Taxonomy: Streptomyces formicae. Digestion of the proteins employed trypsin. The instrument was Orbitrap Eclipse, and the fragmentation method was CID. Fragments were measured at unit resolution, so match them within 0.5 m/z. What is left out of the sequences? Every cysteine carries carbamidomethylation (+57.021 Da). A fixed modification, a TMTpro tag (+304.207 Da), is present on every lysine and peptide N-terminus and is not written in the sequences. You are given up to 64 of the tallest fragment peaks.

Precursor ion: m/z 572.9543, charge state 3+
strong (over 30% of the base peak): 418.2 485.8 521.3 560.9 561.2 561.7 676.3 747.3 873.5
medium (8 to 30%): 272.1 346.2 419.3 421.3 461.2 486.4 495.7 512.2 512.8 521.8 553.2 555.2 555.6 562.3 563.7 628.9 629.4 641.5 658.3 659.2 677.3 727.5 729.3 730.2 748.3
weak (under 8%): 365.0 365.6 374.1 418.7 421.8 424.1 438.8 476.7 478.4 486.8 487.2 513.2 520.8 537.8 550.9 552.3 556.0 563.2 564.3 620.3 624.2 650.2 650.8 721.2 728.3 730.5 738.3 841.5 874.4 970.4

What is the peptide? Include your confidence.
LPPDNEANTDGNR 99%

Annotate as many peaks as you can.
485.8 -> b6++ | 418.2 -> b1 | 521.3 -> b7++ | 676.3 -> y6 | 747.3 -> y7 | 553.2 -> y10++ | 272.1 -> y2-NH3 | 628.9 -> b9++ | 658.3 -> y6-H2O | 562.3 -> y5 | 727.5 -> b4 | 461.2 -> y4 | 346.2 -> y3 | 729.3 -> y7-H2O | 495.7 -> y9++ | 659.2 -> y6-H2O M+1 | 677.3 -> y6 M+1 | 641.5 -> y12-H2O++ | 512.2 -> b7-H2O++ | 748.3 -> y7 M+1 | 650.2 -> y12++ | 374.1 -> y7++ | 563.2 -> y5 M+1 | 438.8 -> y8++ | 728.3 -> b4 M+1 | 841.5 -> b5

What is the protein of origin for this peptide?
N-acetylmuramoyl-L-alanine amidase (J4032_06680, A0ABY3WHU8), residues 111 to 123 (other genes whose proteins hold it: 1).

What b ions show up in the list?
b1, b4, b5, b6, b7 and b9.

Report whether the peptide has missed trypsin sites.
No site was missed.

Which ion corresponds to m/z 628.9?
The ion observed at m/z 628.9 is b9++. It represents the first 9 residues (LPPDNEANT), charge 2+.